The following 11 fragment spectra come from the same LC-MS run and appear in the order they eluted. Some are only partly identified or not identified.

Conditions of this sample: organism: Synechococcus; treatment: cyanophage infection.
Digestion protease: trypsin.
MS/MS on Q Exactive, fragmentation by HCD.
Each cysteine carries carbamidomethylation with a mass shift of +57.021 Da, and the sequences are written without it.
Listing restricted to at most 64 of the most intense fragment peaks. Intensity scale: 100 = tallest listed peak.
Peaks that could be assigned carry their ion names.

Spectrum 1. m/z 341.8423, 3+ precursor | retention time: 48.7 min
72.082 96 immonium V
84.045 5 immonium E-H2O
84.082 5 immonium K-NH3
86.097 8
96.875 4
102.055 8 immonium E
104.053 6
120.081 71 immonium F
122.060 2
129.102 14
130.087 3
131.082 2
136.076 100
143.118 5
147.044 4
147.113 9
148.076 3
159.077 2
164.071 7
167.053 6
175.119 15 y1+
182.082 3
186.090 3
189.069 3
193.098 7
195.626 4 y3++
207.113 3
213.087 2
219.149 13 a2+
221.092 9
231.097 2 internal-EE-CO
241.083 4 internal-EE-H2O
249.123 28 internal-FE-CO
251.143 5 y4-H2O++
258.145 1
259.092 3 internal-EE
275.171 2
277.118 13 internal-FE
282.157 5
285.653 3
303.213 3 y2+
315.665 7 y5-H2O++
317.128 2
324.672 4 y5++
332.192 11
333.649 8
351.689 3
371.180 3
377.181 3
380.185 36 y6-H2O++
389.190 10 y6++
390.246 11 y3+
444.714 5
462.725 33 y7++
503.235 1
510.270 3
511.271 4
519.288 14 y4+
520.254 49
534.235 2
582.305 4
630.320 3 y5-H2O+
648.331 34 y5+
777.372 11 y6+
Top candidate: VFEEESKR
ID confidence: 99%
Elemental formula: C44H70N12O16
Precursor mass error: +1.8 ppm
Bonds covered: 7 of 7
Precursor neutral mass: 1022.505 Da

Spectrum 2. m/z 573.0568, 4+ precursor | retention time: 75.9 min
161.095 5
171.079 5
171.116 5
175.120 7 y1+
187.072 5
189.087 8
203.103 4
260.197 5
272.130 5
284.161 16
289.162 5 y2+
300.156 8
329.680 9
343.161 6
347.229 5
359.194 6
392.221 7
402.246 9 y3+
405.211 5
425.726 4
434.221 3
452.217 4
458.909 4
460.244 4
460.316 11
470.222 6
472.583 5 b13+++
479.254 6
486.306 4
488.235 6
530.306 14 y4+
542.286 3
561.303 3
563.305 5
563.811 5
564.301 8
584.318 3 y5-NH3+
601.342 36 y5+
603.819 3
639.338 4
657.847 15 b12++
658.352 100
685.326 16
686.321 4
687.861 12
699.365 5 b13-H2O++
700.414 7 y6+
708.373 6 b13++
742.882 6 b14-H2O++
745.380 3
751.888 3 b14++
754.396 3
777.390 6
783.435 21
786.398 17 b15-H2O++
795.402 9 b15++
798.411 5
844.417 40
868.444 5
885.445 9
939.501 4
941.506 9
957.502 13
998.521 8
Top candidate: RKPGKPM[Oxidation]LSSTDTSSVAQLNR
ID confidence: 90%
Elemental formula: C94H165N31O33S
Precursor mass error: +3.2 ppm
Bonds covered: 9 of 20
Precursor neutral mass: 2288.198 Da
Likely interfering peptide: STLGEPGVTER/2 at m/z 573.30, with b2+ 189.087, b4+ 359.194, y3+ 405.211, b5+ 488.235, y5+ 561.303, y6+ 658.352, y8+ 844.417, y9+ 957.502

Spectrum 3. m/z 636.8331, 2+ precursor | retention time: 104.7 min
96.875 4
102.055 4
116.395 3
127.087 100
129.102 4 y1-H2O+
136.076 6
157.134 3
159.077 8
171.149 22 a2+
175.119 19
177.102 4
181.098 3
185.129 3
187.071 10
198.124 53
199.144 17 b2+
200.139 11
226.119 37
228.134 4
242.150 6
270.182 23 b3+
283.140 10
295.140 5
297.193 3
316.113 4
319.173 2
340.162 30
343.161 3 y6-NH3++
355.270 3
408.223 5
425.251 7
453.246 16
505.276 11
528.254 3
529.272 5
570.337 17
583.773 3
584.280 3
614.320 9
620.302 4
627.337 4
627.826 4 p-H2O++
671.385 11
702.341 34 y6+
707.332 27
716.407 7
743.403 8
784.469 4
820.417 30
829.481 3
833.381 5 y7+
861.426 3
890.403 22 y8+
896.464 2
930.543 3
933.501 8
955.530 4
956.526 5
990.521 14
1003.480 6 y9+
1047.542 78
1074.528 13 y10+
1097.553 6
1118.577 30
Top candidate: VVALGMPSDQQK
ID confidence: 90%
Elemental formula: C54H93N15O18S
Precursor mass error: -2.1 ppm
Bonds covered: 5 of 11
Precursor neutral mass: 1271.652 Da
Likely interfering peptide: DAEGNLTPLANR/2 at m/z 635.83, with y1+ 175.119, b2+ 187.071, b3+ 316.113, y5+ 570.337, y6+ 671.385, y7+ 784.469, y9+ 955.530

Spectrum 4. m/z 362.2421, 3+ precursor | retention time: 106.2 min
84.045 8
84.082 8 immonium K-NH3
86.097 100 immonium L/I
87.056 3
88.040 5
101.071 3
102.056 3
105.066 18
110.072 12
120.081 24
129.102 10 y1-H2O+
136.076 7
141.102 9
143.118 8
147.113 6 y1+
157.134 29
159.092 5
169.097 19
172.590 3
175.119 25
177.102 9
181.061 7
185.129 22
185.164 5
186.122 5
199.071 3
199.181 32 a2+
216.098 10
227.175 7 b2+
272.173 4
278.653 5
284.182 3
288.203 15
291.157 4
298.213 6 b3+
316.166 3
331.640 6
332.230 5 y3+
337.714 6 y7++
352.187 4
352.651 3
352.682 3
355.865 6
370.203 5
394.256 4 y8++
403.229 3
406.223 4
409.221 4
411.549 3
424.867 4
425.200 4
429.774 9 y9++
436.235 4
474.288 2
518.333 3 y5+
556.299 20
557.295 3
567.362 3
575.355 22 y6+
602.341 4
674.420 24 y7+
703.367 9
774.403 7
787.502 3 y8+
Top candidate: LIALVGSVGKK
ID confidence: 99%
Elemental formula: C50H93N13O13
Precursor mass error: +2.7 ppm
Bonds covered: 7 of 10
Precursor neutral mass: 1083.704 Da

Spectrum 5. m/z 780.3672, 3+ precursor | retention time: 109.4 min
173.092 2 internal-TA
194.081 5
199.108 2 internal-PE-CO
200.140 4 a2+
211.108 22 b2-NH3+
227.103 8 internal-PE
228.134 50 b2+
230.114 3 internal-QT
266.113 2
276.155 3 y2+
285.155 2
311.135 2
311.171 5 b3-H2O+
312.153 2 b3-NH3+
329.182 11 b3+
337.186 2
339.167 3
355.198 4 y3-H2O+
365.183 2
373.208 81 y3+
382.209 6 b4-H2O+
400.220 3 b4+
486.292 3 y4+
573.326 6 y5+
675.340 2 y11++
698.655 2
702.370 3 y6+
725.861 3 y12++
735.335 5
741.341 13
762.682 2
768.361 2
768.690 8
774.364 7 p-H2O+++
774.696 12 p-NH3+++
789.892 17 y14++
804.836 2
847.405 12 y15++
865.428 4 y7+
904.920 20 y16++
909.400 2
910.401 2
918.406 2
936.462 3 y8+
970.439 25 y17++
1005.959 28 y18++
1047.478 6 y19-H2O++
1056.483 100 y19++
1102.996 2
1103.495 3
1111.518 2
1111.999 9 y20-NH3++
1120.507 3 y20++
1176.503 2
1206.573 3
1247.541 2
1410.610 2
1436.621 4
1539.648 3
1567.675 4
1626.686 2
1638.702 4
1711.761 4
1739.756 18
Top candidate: VQTAMDDGATRQEAYESIPEK
ID confidence: 99%
Elemental formula: C97H155N27O38S
Precursor mass error: +2.2 ppm
Bonds covered: 16 of 20
Precursor neutral mass: 2338.080 Da

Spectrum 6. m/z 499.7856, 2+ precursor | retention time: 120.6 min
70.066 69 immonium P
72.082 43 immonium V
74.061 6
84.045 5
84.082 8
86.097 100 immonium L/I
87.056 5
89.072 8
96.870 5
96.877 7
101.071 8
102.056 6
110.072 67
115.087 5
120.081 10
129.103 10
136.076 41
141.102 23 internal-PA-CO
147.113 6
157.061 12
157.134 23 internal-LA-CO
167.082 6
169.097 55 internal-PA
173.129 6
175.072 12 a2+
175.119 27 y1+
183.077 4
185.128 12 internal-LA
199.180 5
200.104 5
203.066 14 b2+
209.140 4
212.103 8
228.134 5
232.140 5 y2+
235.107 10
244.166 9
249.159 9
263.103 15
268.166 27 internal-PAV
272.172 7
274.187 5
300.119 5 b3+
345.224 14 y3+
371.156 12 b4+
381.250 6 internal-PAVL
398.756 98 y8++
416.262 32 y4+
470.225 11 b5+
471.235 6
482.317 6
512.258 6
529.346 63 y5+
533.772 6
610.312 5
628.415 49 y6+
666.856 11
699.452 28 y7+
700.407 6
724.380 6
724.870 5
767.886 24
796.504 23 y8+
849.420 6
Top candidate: SDPAVLALGR
ID confidence: 99%
Elemental formula: C43H75N13O14
Precursor mass error: +1.0 ppm
Bonds covered: 8 of 9
Precursor neutral mass: 997.557 Da

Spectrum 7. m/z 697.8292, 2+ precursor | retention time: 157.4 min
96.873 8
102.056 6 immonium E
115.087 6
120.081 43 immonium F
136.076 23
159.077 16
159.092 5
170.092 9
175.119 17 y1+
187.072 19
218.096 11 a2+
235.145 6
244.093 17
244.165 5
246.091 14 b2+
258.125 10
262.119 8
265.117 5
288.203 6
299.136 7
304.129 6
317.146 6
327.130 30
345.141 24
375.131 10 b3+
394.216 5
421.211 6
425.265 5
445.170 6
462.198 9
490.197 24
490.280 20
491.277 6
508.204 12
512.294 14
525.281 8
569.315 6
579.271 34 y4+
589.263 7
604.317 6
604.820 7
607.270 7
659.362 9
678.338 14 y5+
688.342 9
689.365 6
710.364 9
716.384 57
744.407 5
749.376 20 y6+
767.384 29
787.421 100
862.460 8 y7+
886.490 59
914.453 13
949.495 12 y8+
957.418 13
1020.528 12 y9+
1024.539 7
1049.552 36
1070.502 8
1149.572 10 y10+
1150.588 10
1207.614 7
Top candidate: NMEASLAVPCFR
ID confidence: 90%
Elemental formula: C59H95N17O18S2
Precursor mass error: -3.1 ppm
Bonds covered: 8 of 11
Precursor neutral mass: 1393.644 Da

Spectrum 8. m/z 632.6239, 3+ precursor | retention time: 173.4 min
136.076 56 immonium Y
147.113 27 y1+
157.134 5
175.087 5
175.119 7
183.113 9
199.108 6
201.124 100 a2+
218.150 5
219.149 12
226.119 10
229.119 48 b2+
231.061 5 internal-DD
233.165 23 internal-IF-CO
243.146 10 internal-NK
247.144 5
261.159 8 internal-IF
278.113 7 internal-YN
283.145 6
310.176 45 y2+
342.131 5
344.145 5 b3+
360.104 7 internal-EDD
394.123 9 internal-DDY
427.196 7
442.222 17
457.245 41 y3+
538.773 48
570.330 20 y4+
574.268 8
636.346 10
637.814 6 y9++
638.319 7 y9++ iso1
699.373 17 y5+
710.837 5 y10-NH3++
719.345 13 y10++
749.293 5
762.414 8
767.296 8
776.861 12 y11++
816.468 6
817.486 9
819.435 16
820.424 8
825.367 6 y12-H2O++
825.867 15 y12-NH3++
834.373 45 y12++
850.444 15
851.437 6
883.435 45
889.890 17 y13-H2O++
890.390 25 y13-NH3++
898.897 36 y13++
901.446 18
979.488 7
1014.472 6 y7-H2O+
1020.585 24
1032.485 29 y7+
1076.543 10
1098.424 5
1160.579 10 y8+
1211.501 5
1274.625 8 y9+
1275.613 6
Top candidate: VEDDYNKM[Oxidation]WEIFYK
ID confidence: 75%
Other possibilities: VEDDYNKMW[Oxidation]EIFYK 25%
Same sequence; the site is what is uncertain.
Precursor neutral mass: 1894.850 Da

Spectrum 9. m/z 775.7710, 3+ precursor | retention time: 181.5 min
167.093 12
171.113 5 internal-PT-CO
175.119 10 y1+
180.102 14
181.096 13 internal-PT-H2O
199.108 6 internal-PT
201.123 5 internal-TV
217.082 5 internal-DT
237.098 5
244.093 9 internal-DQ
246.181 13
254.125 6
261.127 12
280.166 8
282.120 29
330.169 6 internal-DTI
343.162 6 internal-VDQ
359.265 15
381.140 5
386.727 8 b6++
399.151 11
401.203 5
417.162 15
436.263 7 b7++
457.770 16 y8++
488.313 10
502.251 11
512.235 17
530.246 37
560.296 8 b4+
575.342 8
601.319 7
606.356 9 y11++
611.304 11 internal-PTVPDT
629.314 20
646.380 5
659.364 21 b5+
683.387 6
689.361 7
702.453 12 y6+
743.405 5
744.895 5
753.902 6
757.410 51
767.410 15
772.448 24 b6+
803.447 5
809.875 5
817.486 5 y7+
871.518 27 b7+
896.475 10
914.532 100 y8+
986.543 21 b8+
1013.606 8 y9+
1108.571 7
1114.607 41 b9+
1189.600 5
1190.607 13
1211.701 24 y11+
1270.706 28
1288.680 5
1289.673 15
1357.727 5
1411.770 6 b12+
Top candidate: RFQQVLVDQPTVPDTISILR
ID confidence: 99%
Elemental formula: C104H173N29O31
Precursor mass error: +2.6 ppm
Bonds covered: 11 of 19
Precursor neutral mass: 2324.291 Da

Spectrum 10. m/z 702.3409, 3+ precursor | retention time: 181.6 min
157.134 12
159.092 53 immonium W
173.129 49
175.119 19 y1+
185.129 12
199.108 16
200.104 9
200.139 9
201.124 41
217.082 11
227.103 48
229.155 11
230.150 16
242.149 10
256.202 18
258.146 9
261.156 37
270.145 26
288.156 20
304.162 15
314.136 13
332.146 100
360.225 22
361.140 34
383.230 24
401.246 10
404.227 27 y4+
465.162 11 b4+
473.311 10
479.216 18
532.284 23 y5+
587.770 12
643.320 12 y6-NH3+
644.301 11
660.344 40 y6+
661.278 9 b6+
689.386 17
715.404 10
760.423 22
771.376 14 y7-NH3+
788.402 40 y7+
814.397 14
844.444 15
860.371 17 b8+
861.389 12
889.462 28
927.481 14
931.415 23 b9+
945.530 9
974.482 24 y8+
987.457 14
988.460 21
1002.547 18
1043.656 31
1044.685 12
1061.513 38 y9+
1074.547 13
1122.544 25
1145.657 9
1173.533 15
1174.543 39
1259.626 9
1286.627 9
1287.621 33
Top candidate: FSDDPVAQALSWQQQGATR
ID confidence: 99%
Elemental formula: C91H137N27O31
Precursor mass error: +1.7 ppm
Bonds covered: 11 of 18
Precursor neutral mass: 2104.001 Da

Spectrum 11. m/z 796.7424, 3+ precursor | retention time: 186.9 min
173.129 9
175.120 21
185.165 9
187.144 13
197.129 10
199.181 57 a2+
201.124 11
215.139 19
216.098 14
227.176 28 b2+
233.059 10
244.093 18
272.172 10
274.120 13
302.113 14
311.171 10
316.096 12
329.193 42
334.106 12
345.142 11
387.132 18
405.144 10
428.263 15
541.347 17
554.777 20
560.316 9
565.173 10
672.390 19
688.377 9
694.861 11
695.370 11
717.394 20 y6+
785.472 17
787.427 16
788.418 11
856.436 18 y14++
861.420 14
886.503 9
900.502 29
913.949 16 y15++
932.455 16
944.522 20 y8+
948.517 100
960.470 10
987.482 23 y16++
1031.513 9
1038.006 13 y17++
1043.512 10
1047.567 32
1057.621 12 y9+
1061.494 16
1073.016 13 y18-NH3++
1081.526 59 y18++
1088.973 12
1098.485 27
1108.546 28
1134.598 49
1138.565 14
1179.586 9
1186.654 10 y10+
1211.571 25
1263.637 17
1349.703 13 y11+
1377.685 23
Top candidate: ILSTFDFNTYEINLSTRPEK
ID confidence: 99%
Elemental formula: C108H166N26O35
Precursor mass error: +1.9 ppm
Bonds covered: 10 of 19
Precursor neutral mass: 2387.205 Da